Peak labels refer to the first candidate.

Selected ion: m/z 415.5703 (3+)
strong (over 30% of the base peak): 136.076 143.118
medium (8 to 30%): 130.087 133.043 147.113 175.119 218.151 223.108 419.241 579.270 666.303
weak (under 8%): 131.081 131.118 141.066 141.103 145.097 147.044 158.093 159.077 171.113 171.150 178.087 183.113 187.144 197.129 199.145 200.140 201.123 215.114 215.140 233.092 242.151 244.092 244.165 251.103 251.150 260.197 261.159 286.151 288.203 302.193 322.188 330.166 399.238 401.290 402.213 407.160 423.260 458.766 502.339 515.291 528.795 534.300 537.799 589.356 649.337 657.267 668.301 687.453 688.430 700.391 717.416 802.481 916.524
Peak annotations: 175.119: y1 +R | 288.203: y2 +I | 401.290: y3 +L | 502.339: y4 +T | 687.453: y5 +K[Carbamidomethyl] | 802.481: y6 +D | 916.524: y7 +N | 458.766: y7(2+) | 537.799: y9(2+) +GT | 171.113: b2 +GI | 158.093: y1-17 | 528.795: y9-18(2+) | 143.118: a2 | 200.140: a3
Call: GIGTNDK[Carbamidomethyl]TLIR
Certainty: 90%
Mods: carbamidomethylation on K7
Calculated monoisotopic mass: 1243.6884 Da
Cleavages seen: 8 of 10
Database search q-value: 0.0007
Observed mass: 1243.689 Da

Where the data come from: Organism(s): Bombyx mori. Sample details: material: whole animal; time: pupa, day 3 post-pupation; stage: pupa. Peptides were generated by digestion with trypsin. Spectra were acquired by HCD fragmentation; the instrument was Orbitrap Exploris 480.